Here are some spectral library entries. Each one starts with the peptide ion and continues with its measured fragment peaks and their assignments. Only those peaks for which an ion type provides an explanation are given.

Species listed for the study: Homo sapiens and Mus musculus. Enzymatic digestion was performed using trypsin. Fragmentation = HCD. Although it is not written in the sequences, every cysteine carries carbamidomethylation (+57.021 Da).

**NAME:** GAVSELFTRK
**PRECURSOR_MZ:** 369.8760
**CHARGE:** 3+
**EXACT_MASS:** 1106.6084
(120.081 19.9) imm. F
(129.066 52.4) b2
(129.102 19.8) y1-H2O
(130.087 13.7) y1-NH3
(143.118 30.9) internal AV-CO
(147.112 21.6) y1
(159.113 23.6) internal VS-CO
(169.097 7.4) internal VS-H2O
(171.113 10.8) internal AV
(187.107 25.2) internal VS
(189.087 51.8) internal SE-CO
(217.081 68.4) internal SE
(276.168 16.4) y4(2+)
(298.140 19.4) internal VSE-H2O
(303.216 7.6) y2
(316.152 13.3) internal VSE
(330.167 10.5) internal SEL
(332.711 18.5) y5(2+)
(388.228 25.6) y6-H2O(2+)
(397.232 10.8) y6(2+)
(404.262 33.2) y3
(431.742 5.4) y7-H2O(2+)
(440.748 68.2) y7(2+)
(490.280 29.1) y8(2+)
(534.307 9.0) y4-NH3
(551.330 98.6) y4
(664.415 100.0) y5
(793.459 44.5) y6
(880.485 66.5) y7
Match confidence: 0.99